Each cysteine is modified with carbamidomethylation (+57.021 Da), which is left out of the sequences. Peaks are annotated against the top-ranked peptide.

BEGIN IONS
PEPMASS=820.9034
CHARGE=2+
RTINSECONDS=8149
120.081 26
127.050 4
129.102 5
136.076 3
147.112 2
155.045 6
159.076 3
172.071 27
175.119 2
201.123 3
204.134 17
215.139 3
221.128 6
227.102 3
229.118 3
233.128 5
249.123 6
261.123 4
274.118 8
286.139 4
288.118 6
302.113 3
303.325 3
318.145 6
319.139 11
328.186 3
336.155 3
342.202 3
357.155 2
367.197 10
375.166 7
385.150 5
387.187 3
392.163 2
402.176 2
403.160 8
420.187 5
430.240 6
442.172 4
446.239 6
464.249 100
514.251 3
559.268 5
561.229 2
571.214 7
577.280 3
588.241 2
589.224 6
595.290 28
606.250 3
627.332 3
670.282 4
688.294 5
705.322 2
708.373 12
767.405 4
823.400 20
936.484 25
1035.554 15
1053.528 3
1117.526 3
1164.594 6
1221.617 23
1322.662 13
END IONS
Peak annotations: y1 (147.112), y2 (204.134), y3 (367.197), y4 (464.249), y5 (595.290), y6 (708.373), y7 (823.400), y8 (936.484), y9 (1035.554), y10 (1164.594), y11 (1221.617), y12 (1322.662), b2 (172.071), b3 (319.139), b4 (420.187), b6 (606.250), b7 (705.322), y1-H2O (129.102), y4-H2O (446.239), b2-NH3 (155.045), b3-NH3 (302.113), b4-H2O (402.176), b4-NH3 (403.160), b6-H2O (588.241), b6-NH3 (589.224), b7-NH3 (688.294), int. TG (159.076), int. EV-CO (201.123), int. FT-CO (221.128), int. EV (229.118), int. PY-CO (233.128), int. FT (249.123), int. PY (261.123), int. GEV (286.139), int. TGE (288.118), int. PYG (318.145), int. VID (328.186), int. EVI (342.202), int. TGEV (387.187), int. MPY (392.163), F immonium (120.081), Y immonium (136.076)
Best match: GNFTGEVIDIMPYGK - almost certain
Mods: none
Elemental formula: C74H113N17O23S
Monoisotopic mass: 1639.7916 Da
Intensity explained: 84%
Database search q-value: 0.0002
Stretches of unproven order: G1-N2

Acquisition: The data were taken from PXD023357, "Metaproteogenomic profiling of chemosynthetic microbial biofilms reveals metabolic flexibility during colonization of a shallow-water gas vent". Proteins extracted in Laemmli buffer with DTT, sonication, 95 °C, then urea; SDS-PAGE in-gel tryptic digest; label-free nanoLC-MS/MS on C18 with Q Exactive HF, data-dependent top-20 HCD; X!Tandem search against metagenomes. Sample conditions: organism: microbial mat metagenome (Epsilon- and Gammaproteobacteria); material: filamentous microbial biofilm; setting: shallow-water marine gas vent, about 3 m depth; extract: total protein, Laemmli buffer and urea, in-gel trypsin digest; method: label-free nanoLC-MS/MS, C18, Q Exactive HF, data-dependent acquisition. Digestion: trypsin.